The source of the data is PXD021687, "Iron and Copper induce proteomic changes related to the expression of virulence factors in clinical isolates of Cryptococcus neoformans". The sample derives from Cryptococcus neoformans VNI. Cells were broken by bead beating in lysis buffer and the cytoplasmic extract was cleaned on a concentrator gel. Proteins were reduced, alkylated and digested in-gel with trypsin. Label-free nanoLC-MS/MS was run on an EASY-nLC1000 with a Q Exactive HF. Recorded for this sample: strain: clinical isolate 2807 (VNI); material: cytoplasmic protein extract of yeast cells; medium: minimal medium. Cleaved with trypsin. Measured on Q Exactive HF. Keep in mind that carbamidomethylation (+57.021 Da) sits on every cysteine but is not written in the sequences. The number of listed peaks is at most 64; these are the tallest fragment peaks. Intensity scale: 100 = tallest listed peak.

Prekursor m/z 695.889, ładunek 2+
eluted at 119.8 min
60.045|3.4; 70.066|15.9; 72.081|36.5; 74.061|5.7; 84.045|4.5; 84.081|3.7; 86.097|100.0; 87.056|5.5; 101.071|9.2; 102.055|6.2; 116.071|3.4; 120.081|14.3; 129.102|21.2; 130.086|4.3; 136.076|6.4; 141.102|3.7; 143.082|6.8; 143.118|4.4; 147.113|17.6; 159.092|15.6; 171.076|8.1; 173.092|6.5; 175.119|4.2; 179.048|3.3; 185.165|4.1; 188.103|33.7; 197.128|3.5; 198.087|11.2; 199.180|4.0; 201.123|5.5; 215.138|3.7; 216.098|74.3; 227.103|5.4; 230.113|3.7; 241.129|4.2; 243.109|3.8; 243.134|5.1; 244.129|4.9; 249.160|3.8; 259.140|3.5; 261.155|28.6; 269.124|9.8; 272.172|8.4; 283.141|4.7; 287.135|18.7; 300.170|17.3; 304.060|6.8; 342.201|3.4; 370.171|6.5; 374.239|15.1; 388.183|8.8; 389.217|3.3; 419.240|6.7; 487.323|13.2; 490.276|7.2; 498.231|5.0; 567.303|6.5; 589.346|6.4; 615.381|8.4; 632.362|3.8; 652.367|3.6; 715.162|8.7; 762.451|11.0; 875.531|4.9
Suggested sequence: NTATQLFQLLNK
Certainty: 0.99
Calculated mass: 1389.7616 Da
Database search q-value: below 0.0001
Observed mass: 1389.763 Da
Residues whose order the peaks leave open: N1-T2
Ions assigned:
60.045|3.4 [unknown]; 70.066|15.9 [unknown]; 72.081|36.5 [unknown]; 74.061|5.7 [imm. T]; 84.045|4.5 [imm. Q-NH3]; 84.081|3.7 [imm. K-NH3]; 86.097|100.0 [imm. L/I]; 87.056|5.5 [a1]; 101.071|9.2 [imm. Q]; 102.055|6.2 [unknown]; 116.071|3.4 [unknown]; 120.081|14.3 [imm. F]; 129.102|21.2 [y1-H2O]; 130.086|4.3 [y1-NH3]; 136.076|6.4 [unknown]; 141.102|3.7 [unknown]; 143.082|6.8 [unknown]; 143.118|4.4 [unknown]; 147.113|17.6 [y1]; 159.092|15.6 [unknown]; 171.076|8.1 [unknown]; 173.092|6.5 [TA internal]; 175.119|4.2 [unknown]; 179.048|3.3 [unknown]; 185.165|4.1 [unknown]; 188.103|33.7 [a2]; 197.128|3.5 [unknown]; 198.087|11.2 [b2-H2O]; 199.180|4.0 [unknown]; 201.123|5.5 [unknown]; 215.138|3.7 [unknown]; 216.098|74.3 [b2]; 227.103|5.4 [unknown]; 230.113|3.7 [TQ internal]; 241.129|4.2 [unknown]; 243.109|3.8 [unknown]; 243.134|5.1 [unknown]; 244.129|4.9 [y2-NH3]; 249.160|3.8 [unknown]; 259.140|3.5 [a3]; 261.155|28.6 [y2]; 269.124|9.8 [b3-H2O]; 272.172|8.4 [unknown]; 283.141|4.7 [unknown]; 287.135|18.7 [b3]; 300.170|17.3 [unknown]; 304.060|6.8 [unknown]; 342.201|3.4 [unknown]; 370.171|6.5 [b4-H2O]; 374.239|15.1 [y3]; 388.183|8.8 [b4]; 389.217|3.3 [QLF internal]; 419.240|6.7 [unknown]; 487.323|13.2 [y4]; 490.276|7.2 [unknown]; 498.231|5.0 [b5-H2O]; 567.303|6.5 [unknown]; 589.346|6.4 [unknown]; 615.381|8.4 [y5]; 632.362|3.8 [unknown]; 652.367|3.6 [unknown]; 715.162|8.7 [unknown]; 762.451|11.0 [y6]; 875.531|4.9 [y7]